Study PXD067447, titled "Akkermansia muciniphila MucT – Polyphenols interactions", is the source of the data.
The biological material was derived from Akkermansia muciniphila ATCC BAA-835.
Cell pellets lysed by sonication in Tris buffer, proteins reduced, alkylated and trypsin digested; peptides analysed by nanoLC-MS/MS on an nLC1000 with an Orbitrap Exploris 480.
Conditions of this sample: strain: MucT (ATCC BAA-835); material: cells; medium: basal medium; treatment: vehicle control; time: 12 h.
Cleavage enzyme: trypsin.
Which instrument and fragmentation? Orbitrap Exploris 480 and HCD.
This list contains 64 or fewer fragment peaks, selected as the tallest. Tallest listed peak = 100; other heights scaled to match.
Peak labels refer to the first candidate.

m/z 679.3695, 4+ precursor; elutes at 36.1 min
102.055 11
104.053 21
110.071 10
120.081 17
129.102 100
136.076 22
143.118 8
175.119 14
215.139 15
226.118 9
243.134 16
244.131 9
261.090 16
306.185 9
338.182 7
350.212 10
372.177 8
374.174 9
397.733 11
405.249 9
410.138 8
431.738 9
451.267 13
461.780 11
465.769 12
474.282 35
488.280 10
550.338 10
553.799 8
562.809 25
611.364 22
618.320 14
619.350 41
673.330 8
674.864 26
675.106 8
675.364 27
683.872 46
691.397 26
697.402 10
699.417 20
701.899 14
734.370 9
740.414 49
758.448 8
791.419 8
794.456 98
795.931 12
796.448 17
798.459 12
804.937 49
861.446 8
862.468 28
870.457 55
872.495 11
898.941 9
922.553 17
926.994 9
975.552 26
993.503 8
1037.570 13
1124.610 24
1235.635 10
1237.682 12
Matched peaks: immonium E (102.055), immonium M (104.053), immonium F (120.081), immonium Y (136.076), y1 (175.119), internal EL-CO (215.139), internal EL (243.134), internal DK (244.131), internal ME (261.090), y2 (338.182), internal ELE (372.177), internal IME (374.174), y6^2+ (397.733), b3 (405.249), b7^2+ (431.738), y3 (451.267), y7^2+ (461.780), b8^2+ (488.280), y4 (550.338), b9^2+ (553.799), y9^2+ (562.809), b10^2+ (618.320), y10^2+ (619.350), b11^2+ (674.864), precursor-NH3^4+ (675.106), y11-NH3^2+ (675.364), y11^2+ (683.872), y5 (697.402), y12^2+ (740.414), y6 (794.456), b13^2+ (795.931), y13^2+ (804.937), y14-H2O^2+ (861.446), b7 (862.468), y14^2+ (870.457), y7 (922.553), y15^2+ (926.994), b8 (975.552), y8 (1037.570), y9 (1124.610), b10 (1235.635), y10 (1237.682)
Best match: KLYKEEAIMELELSDKPFVLYR - 99%
Mods: none | Calculated mass: 2713.4401 Da | Precursor mass error: +3.2 ppm | Cleavages seen: 16 of 21 | Protein: Ribosome hibernation promoting factor (Amuc_0999, B2UQU2) | Measured neutral mass: 2713.449 Da | Order not fixed by the main ion series: K1-Y3, K4-A7